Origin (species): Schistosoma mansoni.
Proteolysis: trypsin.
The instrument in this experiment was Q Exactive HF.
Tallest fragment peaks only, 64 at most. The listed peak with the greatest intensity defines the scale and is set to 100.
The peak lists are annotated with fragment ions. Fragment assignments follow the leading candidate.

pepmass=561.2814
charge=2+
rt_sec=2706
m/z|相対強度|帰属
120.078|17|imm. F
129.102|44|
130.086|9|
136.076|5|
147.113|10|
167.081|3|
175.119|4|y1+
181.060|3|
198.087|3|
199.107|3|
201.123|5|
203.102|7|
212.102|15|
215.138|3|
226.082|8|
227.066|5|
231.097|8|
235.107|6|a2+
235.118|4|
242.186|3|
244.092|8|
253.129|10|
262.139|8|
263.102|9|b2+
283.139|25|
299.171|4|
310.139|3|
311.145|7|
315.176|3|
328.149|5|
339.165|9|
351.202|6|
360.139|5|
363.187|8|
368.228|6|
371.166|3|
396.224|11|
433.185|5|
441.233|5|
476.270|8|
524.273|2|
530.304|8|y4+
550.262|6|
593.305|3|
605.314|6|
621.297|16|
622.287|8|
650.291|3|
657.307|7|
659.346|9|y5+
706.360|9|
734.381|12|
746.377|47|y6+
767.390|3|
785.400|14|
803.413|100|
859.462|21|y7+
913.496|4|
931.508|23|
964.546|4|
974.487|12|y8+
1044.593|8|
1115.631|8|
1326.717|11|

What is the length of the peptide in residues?
Length: 9 residues.

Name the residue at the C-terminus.
R, that is, arginine.

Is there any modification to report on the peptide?
No, none.

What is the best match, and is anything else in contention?
FDISEQINR
Posterior probability: 99%
Looks chimeric with: QDLPNALKPTELTDK, 3+, precursor 561.64. Ions: 147.11 y1+; 244.09 b2+; 262.14 y2+; 363.19 y3+; 476.27 y4+; 605.31 y5+; 706.36 y6+; 803.41 y7+; 931.51 y8+; 1044.59 y9+; 1115.63 y10+; 1326.72 y12+